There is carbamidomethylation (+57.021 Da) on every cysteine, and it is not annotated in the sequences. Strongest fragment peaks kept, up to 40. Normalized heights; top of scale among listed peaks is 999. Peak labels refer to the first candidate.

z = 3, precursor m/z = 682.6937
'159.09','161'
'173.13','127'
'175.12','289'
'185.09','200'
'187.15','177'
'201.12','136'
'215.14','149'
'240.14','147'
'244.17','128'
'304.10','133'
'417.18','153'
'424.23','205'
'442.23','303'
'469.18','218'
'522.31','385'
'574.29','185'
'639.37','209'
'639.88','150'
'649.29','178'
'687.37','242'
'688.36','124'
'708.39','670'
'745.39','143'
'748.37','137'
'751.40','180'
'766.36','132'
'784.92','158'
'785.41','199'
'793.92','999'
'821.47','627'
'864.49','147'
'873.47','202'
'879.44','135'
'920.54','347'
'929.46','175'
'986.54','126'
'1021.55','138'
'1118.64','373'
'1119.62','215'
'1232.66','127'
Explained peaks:
175.12  y1 +R
522.31  y4 +TVF
708.39  y5 +W
821.47  y6 +L
920.54  y7 +V
1118.64  y9 +PT
745.39  y12²⁺ +PCN
793.92  y13²⁺ +P
240.14  b3-H2O
442.23  b5-H2O
173.13  int. SL-CO
187.15  int. LT-CO
201.12  int. SL
215.14  int. LT
159.09  imm W
Sequences that fit:
  GSLTTPPCNPTVLWTVFR (0.99)
Modified residues: only the fixed ones; Formula: C93H144N24O26S; Precursor mass error: +9.2 ppm; Share of listed intensity explained: 55%; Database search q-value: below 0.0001; Source protein: Carbonic anhydrase 12 (CA12, O43570); Taxon: Homo sapiens; Observed mass: 2045.059 Da

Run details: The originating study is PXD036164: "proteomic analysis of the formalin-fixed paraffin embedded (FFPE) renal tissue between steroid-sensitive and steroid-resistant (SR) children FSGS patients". Species: Homo sapiens. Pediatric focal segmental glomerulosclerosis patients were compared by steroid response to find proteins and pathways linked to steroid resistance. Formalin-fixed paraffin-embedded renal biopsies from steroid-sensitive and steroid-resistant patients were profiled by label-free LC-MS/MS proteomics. Experimental condition: material: kidney biopsy, formalin-fixed paraffin-embedded; clinical group: focal segmental glomerulosclerosis (children). Digested with trypsin. These are HCD spectra acquired on Q Exactive HF.